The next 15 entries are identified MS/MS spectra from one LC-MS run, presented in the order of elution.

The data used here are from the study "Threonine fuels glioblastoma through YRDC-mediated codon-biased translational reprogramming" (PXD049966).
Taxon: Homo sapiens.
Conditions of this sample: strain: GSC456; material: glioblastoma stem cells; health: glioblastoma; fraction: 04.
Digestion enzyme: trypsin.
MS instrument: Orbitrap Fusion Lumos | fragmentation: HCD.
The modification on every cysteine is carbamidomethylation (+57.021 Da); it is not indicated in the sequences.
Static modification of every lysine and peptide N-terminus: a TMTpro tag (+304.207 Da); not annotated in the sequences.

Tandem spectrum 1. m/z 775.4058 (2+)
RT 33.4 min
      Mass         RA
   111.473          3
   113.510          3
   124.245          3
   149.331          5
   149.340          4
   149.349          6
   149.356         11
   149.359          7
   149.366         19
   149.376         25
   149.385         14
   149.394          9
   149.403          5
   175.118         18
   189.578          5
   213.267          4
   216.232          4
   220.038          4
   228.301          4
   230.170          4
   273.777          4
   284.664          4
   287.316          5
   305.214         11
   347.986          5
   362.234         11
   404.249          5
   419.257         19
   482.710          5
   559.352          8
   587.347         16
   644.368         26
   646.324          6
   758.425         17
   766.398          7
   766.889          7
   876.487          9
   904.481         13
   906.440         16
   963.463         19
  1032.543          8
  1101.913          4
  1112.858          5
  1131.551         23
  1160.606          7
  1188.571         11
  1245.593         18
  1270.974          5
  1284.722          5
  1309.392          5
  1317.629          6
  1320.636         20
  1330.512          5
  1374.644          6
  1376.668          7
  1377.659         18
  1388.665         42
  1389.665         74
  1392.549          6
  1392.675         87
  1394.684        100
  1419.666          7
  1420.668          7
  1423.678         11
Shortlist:
1. GGPAGPYQQSQR, probability 99%
Molecular formula: C60[13C]7H105N19[15N]2O21
Order not fixed by the main ion series: P3-A4, P6-Y7, S10-Q11
Explained peaks: y1 = 175.118, y5 = 646.324, y7 = 906.440, y8 = 963.463, y10 = 1131.551, y11 = 1188.571, b1 = 362.234, b2 = 419.257, b4 = 587.347, b5 = 644.368, b7 = 904.481, b8 = 1032.543, b9 = 1160.606, a4 = 559.352, a7 = 876.487, precursor-H2O(2+) = 766.398, precursor-NH3(2+) = 766.889, intact tag = 305.214

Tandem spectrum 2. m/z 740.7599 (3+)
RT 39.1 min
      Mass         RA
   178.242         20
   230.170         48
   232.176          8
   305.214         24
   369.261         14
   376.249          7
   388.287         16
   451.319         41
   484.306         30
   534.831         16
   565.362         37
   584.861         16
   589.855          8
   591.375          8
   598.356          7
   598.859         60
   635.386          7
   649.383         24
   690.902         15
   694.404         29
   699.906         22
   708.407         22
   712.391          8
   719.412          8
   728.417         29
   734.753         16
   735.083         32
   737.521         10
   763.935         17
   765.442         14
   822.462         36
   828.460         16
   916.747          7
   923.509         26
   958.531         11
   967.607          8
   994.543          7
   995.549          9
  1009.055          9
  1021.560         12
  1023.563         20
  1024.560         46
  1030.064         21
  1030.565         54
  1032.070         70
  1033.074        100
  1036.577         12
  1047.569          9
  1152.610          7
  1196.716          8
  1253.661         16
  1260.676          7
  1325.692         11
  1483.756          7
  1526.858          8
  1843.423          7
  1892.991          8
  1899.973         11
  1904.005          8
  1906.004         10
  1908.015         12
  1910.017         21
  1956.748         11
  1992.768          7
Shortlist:
1. KTETQTTGAENK, probability 99%
Molecular formula: C76[13C]21H165N19[15N]6O32
Order not fixed by the main ion series: T2-E3
Explained peaks: y1 = 451.319, y2 = 565.362, y3 = 694.404, y4 = 765.442, y5 = 822.462, y6 = 923.509, y7 = 1024.560, y8 = 1152.610, y9 = 1253.661, y11 = 1483.756, b1 = 737.521, b1(2+) = 369.261, b3 = 967.607, b3(2+) = 484.306, b4(2+) = 534.831, b5 = 1196.716, b5(2+) = 598.859, b6(2+) = 649.383, b7(2+) = 699.906, b8(2+) = 728.417, b9 = 1526.858, b9(2+) = 763.935, b10(2+) = 828.460, b5-H2O(2+) = 589.855, b7-H2O(2+) = 690.902, b8-H2O(2+) = 719.412, precursor-H2O(3+) = 734.753, precursor-NH3(3+) = 735.083, intact tag = 305.214

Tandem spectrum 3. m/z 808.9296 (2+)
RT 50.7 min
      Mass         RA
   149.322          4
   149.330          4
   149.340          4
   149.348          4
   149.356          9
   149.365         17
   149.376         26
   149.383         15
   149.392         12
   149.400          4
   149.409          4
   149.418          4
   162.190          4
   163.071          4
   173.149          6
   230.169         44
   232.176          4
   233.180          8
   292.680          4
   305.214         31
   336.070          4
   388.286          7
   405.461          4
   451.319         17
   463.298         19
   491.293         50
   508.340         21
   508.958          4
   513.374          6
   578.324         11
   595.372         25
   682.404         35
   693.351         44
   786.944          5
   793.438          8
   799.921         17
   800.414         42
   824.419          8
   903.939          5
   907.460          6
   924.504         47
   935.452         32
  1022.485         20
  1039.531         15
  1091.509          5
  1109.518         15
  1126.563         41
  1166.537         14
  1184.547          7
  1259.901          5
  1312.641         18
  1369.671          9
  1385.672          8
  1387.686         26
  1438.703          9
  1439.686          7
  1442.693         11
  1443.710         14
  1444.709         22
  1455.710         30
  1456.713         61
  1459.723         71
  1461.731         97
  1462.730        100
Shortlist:
1. WSDNQSSGK, probability 99%
Molecular formula: C57[13C]14H111N15[15N]4O23
Order not fixed by the main ion series: N4-Q5
Explained peaks: y1 = 451.319, y2 = 508.340, y3 = 595.372, y4 = 682.404, y6 = 924.504, y7 = 1039.531, y8 = 1126.563, b1 = 491.293, b2 = 578.324, b3 = 693.351, b5 = 935.452, b6 = 1022.485, b7 = 1109.518, b8 = 1166.537, y5-NH3 = 793.438, b7-H2O = 1091.509, a1 = 463.298, a5 = 907.460, precursor-H2O(2+) = 799.921, precursor-NH3(2+) = 800.414, intact tag = 305.214

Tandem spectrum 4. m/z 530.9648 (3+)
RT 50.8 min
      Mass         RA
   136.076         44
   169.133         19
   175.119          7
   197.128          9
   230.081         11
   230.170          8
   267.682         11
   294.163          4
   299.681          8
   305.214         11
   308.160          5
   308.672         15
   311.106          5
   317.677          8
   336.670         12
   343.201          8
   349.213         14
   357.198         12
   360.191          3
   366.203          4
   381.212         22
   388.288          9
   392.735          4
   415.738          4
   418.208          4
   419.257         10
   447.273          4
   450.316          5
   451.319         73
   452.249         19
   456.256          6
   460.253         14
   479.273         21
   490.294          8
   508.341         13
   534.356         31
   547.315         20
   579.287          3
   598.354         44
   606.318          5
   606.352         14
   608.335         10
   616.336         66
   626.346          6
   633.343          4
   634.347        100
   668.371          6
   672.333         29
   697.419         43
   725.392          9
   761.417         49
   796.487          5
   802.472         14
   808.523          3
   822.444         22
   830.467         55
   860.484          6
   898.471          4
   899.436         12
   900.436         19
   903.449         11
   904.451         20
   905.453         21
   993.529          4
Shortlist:
1. NAGSPVYM[+15.9949]K, probability 99%
Molecular formula: C58[13C]14H117N13[15N]4O20S
Order not fixed by the main ion series: none
Explained peaks: y1 = 451.319, y2 = 598.354, y2(2+) = 299.681, y3 = 761.417, y3(2+) = 381.212, y4 = 860.484, y5(2+) = 479.273, b1 = 419.257, b2 = 490.294, b3 = 547.315, b4 = 634.347, b6 = 830.467, b7 = 993.529, y2-CH4SO = 534.356, y2-CH4SO(2+) = 267.682, y3-CH4SO = 697.419, y3-CH4SO(2+) = 349.213, y4-CH4SO = 796.487, y5-CH4SO(2+) = 447.273, b4-H2O = 616.336, a4 = 606.352, a6 = 802.472, int(PV-CO) = 169.133, int(PV) = 197.128, int(YM[+15.9949]) = 311.106, int(PVY) = 360.191, imm(Y) = 136.076, intact tag = 305.214

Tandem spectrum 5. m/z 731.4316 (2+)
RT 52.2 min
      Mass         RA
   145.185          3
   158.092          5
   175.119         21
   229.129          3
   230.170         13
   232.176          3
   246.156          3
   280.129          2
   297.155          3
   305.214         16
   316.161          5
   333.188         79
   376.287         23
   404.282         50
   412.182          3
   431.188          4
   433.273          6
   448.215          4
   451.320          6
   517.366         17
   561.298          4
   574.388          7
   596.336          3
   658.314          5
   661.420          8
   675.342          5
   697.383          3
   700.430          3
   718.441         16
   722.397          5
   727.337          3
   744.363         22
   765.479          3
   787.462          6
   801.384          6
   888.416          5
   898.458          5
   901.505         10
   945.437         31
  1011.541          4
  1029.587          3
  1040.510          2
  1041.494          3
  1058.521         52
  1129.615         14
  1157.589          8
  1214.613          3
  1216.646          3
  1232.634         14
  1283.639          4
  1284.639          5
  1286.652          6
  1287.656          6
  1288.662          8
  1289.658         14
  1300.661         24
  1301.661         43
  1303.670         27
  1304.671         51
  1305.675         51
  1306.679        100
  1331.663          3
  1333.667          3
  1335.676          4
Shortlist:
1. QYTSNIK, probability 90%
Molecular formula: C53[13C]14H110N12[15N]4O19
Order not fixed by the main ion series: S4-N5
Explained peaks: y1 = 451.320, y4 = 765.479, y6 = 1029.587, b1 = 433.273, b2 = 596.336, b3 = 697.383, b5 = 898.458, b6 = 1011.541, y3-NH3 = 661.420, intact tag = 305.214

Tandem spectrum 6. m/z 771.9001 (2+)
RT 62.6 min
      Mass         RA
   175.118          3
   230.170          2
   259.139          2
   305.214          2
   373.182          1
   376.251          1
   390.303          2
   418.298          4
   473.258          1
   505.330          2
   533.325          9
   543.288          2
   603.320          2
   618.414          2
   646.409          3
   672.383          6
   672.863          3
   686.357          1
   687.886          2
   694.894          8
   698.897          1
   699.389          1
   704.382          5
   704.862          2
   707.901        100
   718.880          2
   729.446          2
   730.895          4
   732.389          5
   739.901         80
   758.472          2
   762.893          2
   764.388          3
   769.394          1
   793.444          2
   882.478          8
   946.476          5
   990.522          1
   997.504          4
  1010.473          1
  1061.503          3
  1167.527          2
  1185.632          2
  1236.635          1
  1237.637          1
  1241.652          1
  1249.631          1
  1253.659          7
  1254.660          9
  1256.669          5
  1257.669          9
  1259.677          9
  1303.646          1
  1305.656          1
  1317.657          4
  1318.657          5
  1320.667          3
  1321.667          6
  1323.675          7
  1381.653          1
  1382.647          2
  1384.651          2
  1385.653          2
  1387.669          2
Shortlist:
1. LDLM[+15.9949]M[+15.9949]NVNTR, probability 90%
Molecular formula: C57[13C]7H112N16[15N]2O21S2
Order not fixed by the main ion series: N6-T9
Explained peaks: y1 = 175.118, y5 = 603.320, y8 = 1010.473, b1 = 418.298, b2 = 533.325, b3 = 646.409, b4 = 793.444, y2-NH3 = 259.139, y3-NH3 = 373.182, y6-CH4SO = 686.357, y8-CH4SO = 946.476, y9-CH4SO = 1061.503, b4-CH4SO = 729.446, b6-CH4SO = 990.522, b8-H2O = 1249.631, a1 = 390.303, a2 = 505.330, a3 = 618.414, precursor-CH4SO(2+) = 739.901, precursor-H2O(2+) = 762.893, intact tag = 305.214

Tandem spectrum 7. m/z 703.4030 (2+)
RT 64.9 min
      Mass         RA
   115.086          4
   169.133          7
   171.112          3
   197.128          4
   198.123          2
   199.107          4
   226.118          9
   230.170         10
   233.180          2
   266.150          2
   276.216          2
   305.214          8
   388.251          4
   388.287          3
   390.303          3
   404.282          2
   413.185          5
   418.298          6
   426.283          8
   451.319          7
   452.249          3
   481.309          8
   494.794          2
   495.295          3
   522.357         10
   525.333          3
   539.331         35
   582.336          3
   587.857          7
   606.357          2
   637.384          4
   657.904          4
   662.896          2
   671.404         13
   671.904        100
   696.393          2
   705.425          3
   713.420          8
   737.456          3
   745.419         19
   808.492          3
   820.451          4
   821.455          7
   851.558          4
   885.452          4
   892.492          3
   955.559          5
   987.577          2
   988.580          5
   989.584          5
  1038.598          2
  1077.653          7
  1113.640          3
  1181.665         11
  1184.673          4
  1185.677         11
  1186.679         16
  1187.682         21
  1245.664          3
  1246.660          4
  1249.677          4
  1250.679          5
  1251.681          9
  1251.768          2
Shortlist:
1. M[+15.9949]FAVDAK, probability 90%
Molecular formula: C51[13C]14H106N10[15N]4O17S
Order not fixed by the main ion series: F2-V4
Explained peaks: y1 = 451.319, y2 = 522.357, y3 = 637.384, b1 = 452.249, b3-CH4SO = 606.357, b4-CH4SO = 705.425, b5-CH4SO = 820.451, precursor-CH4SO(2+) = 671.404, intact tag = 305.214

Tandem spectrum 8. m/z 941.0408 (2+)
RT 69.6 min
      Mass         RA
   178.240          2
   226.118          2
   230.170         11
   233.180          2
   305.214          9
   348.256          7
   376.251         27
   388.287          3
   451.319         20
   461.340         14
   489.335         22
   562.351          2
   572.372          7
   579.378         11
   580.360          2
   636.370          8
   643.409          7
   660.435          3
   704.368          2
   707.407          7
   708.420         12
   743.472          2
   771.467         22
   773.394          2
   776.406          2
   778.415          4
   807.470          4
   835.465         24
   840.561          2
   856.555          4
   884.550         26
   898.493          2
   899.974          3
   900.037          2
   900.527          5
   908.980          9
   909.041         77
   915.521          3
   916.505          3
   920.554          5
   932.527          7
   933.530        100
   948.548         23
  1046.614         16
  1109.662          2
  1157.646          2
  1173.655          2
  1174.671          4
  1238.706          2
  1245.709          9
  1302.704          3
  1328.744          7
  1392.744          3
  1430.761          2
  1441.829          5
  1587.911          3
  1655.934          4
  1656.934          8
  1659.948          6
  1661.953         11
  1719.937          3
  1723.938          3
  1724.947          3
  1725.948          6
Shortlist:
1. AIM[+15.9949]AQLPQEQK, probability 99%
Molecular formula: C70[13C]14H143N17[15N]4O24S
Order not fixed by the main ion series: P7-Q8
Explained peaks: y1 = 451.319, y2 = 579.378, y3 = 708.420, y5 = 933.530, y6 = 1046.614, y7 = 1174.671, y8 = 1245.709, y9 = 1392.744, b1 = 376.251, b2 = 489.335, b3 = 636.370, b4 = 707.407, b5 = 835.465, b6 = 948.548, b8 = 1173.655, b9 = 1302.704, b10 = 1430.761, y2-NH3 = 562.351, y5-H2O = 915.521, y5-NH3 = 916.505, y7-NH3 = 1157.646, y9-CH4SO = 1328.744, y10-CH4SO = 1441.829, b3-CH4SO = 572.372, b4-CH4SO = 643.409, b5-CH4SO = 771.467, b6-CH4SO = 884.550, b8-CH4SO = 1109.662, b9-CH4SO = 1238.706, a1 = 348.256, a2 = 461.340, a5 = 807.470, a6 = 920.554, precursor-CH4SO(2+) = 909.041, precursor-NH3(2+) = 932.527, int(PQ) = 226.118, intact tag = 305.214

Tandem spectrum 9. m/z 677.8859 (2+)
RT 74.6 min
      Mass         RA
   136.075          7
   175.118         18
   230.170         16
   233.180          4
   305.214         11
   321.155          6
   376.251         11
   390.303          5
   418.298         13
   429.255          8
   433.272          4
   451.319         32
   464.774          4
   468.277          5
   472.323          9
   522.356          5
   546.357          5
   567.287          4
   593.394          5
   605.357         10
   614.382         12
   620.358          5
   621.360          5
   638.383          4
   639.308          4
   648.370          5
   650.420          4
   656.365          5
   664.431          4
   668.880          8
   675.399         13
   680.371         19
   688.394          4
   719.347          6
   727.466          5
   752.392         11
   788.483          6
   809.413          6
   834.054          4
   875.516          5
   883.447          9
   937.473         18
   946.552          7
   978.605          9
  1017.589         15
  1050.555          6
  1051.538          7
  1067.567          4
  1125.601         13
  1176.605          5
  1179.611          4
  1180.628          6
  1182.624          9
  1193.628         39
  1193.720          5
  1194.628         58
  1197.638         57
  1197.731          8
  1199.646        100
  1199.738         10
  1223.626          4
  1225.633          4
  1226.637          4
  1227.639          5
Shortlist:
1. LQELSAAYR, probability 99%
Molecular formula: C54[13C]7H100N14[15N]2O18
Order not fixed by the main ion series: none
Explained peaks: y1 = 175.118, y5 = 567.287, y6 = 680.371, y7 = 809.413, y8 = 937.473, b1 = 418.298, b2 = 546.357, b3 = 675.399, b4 = 788.483, b5 = 875.516, b6 = 946.552, b7 = 1017.589, y2-NH3 = 321.155, a1 = 390.303, precursor-H2O(2+) = 668.880, imm(Y) = 136.075, intact tag = 305.214

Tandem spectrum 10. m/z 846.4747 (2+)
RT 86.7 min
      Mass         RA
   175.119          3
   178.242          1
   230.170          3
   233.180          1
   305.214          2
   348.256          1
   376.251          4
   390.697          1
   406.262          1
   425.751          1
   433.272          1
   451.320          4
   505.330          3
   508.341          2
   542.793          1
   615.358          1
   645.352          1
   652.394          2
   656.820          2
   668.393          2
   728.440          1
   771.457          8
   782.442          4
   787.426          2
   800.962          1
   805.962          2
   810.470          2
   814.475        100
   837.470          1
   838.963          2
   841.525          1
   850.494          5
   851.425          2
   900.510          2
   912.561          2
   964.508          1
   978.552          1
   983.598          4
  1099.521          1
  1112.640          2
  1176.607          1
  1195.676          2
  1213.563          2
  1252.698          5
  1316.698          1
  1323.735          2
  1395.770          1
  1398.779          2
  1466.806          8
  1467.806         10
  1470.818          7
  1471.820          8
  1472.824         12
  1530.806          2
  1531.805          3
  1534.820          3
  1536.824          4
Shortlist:
1. AGM[+15.9949]EAALLNVNLR, probability 90%
Molecular formula: C66[13C]7H127N19[15N]2O22S
Order not fixed by the main ion series: N9-L12
Explained peaks: y1 = 175.119, y5 = 615.358, y6 = 728.440, y7 = 841.525, y8 = 912.561, y9 = 983.598, y10 = 1112.640, y12 = 1316.698, b1 = 376.251, b2 = 433.272, b6 = 851.425, b7 = 964.508, y11-CH4SO = 1195.676, y12-CH4SO = 1252.698, b4-CH4SO = 645.352, b6-CH4SO = 787.426, b7-CH4SO = 900.510, a1 = 348.256, precursor-CH4SO(2+) = 814.475, precursor-H2O(2+) = 837.470, intact tag = 305.214

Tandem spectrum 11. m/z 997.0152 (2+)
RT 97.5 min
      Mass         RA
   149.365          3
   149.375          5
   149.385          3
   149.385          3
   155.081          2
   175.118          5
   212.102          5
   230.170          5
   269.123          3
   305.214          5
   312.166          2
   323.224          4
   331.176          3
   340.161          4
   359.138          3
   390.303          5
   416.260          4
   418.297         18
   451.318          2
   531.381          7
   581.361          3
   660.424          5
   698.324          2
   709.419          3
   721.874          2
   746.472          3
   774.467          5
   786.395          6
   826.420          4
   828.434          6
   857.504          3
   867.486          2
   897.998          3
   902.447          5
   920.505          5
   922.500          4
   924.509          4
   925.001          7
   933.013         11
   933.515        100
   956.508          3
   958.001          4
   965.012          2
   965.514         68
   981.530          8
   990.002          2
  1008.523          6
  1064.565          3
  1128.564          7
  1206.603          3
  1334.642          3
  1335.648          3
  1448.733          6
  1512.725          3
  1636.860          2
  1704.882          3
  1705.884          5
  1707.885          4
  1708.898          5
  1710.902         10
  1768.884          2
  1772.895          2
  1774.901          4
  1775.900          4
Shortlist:
1. LLENM[+15.9949]PM[+15.9949]PWEQIR, probability 90%
Molecular formula: C82[13C]7H142N20[15N]2O25S2
Order not fixed by the main ion series: M5-M7, P8-W9, Q11-I12
Explained peaks: y1 = 175.118, y3 = 416.260, y6 = 828.434, b1 = 418.297, b2 = 531.381, b3 = 660.424, b4 = 774.467, b9 = 1448.733, y8-CH4SO = 1008.523, b5-CH4SO = 857.504, a1 = 390.303, a4 = 746.472, precursor-CH4SO(2+) = 965.012, intact tag = 305.214

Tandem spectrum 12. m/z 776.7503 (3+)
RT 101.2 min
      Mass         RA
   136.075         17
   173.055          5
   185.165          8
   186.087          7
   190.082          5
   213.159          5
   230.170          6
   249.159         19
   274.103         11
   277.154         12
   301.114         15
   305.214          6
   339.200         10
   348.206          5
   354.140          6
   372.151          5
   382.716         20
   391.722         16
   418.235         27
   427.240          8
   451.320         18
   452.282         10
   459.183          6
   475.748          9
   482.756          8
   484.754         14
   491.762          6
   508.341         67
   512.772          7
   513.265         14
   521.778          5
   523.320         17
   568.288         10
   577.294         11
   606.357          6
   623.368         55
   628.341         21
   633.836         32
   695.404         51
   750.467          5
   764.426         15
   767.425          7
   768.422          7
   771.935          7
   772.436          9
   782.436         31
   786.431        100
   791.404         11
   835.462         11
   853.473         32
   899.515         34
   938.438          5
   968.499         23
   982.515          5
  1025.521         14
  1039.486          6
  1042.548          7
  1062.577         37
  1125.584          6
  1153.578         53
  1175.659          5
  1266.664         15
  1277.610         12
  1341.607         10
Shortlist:
1. FATASADGQIYIYDGK, probability 99%
Molecular formula: C94[13C]14H164N20[15N]4O32
Order not fixed by the main ion series: T3-A4
Explained peaks: y1 = 451.320, y2 = 508.341, y3 = 623.368, y4 = 786.431, y5 = 899.515, y6 = 1062.577, y7 = 1175.659, b1 = 452.282, b2 = 523.320, b4 = 695.404, b5 = 782.436, b6 = 853.473, b7 = 968.499, b8 = 1025.521, b9 = 1153.578, b10 = 1266.664, y4-H2O = 768.422, b3-H2O = 606.357, b5-H2O = 764.426, b6-H2O = 835.462, a9 = 1125.584, int(DG) = 173.055, int(GQ) = 186.087, int(IY-CO) = 249.159, int(SAD) = 274.103, int(IY) = 277.154, int(DGQ) = 301.114, int(ADGQ) = 372.151, imm(Y) = 136.075, intact tag = 305.214

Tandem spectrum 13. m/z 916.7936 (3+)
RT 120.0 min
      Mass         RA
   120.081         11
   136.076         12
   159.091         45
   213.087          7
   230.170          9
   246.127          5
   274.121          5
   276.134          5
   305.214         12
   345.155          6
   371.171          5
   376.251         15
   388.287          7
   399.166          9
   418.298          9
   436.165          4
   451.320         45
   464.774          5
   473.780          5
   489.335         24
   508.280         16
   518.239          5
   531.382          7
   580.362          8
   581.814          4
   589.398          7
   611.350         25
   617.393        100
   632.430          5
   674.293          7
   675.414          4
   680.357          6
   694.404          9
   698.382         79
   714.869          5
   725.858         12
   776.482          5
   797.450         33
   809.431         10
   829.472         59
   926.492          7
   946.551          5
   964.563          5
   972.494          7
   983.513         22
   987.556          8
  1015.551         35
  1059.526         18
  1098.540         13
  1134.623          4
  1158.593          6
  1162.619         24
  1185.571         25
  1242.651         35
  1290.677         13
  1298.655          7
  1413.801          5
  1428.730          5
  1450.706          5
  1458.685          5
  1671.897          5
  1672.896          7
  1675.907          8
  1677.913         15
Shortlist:
1. ALQPDWFQCLSDGEVSCK, probability 99%
Molecular formula: C108[13C]14H188N26[15N]4O37S2
Order not fixed by the main ion series: P4-D5
Explained peaks: y1 = 451.320, y2 = 611.350, y3 = 698.382, y4 = 797.450, y5 = 926.492, y6 = 983.513, y7 = 1098.540, y8 = 1185.571, y9 = 1298.655, y10 = 1458.685, b1 = 376.251, b2 = 489.335, b3 = 617.393, b5 = 829.472, b6 = 1015.551, b7 = 1162.619, b8 = 1290.677, b9 = 1450.706, a3 = 589.398, a6 = 987.556, a7 = 1134.623, int(PD) = 213.087, int(CL-CO) = 246.127, int(CL) = 274.121, int(FQ) = 276.134, int(PDW) = 399.166, int(FQC) = 436.165, int(PDWFQ) = 674.293, imm(F) = 120.081, imm(W) = 159.091, intact tag = 305.214

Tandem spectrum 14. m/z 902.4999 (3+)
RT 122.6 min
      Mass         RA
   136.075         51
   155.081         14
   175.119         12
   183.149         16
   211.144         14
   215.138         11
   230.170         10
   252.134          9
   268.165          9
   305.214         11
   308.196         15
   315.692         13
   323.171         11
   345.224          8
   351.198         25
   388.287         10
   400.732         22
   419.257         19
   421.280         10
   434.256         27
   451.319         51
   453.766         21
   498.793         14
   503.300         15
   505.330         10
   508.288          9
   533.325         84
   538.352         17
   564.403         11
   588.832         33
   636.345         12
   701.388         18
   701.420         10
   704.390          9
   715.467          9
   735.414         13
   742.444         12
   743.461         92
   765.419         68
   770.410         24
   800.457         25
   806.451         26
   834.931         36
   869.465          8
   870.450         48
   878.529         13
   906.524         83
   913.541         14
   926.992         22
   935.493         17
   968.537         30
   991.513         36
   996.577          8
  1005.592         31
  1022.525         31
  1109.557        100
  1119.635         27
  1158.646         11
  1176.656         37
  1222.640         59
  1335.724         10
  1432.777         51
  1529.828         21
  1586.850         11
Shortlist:
1. EVPLYVNGPPIISSEAVQYAVR, probability 99%
Molecular formula: C118[13C]7H198N28[15N]2O36
Order not fixed by the main ion series: P3-L4, A20-V21
Explained peaks: y1 = 175.119, y3 = 345.224, y4 = 508.288, y5 = 636.345, y6 = 735.414, y7 = 806.451, y8 = 935.493, y9 = 1022.525, y10 = 1109.557, y11 = 1222.640, y12 = 1335.724, y13 = 1432.777, y14 = 1529.828, y14(2+) = 765.419, y15 = 1586.850, b1 = 434.256, b2 = 533.325, b4 = 743.461, b5 = 906.524, b6 = 1005.592, b7 = 1119.635, b8 = 1176.656, b8-H2O = 1158.646, a2 = 505.330, a4 = 715.467, a5 = 878.529, int(GP) = 155.081, int(PL-CO) = 183.149, int(PL) = 211.144, int(GPP) = 252.134, int(PPI) = 308.196, int(PPII) = 421.280, imm(Y) = 136.075, intact tag = 305.214

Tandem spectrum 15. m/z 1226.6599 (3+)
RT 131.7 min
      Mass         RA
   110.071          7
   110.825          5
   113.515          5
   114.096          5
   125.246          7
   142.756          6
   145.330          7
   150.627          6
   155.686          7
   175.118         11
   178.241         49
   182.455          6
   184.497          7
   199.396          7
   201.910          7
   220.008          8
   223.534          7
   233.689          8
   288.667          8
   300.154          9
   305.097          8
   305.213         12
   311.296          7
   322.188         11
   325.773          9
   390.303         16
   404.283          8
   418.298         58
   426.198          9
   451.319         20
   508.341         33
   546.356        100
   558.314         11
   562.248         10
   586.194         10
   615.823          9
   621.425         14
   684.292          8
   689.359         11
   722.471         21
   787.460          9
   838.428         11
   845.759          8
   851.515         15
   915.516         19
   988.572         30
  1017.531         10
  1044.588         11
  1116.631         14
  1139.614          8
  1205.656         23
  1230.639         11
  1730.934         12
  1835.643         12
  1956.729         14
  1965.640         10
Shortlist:
1. IQPGSQQADFLDALIVSM[+15.9949]DVIQHETIGK, probability 90%
Molecular formula: C150[13C]14H267N37[15N]4O51S
Order not fixed by the main ion series: P3-S5, Q7-I21
Explained peaks: y1 = 451.319, y2 = 508.341, y3 = 621.425, y4 = 722.471, y5 = 851.515, y6 = 988.572, y7 = 1116.631, b1 = 418.298, b2 = 546.356, b5 = 787.460, b6 = 915.516, a1 = 390.303, int(LDA) = 300.154, imm(H) = 110.071, intact tag = 305.213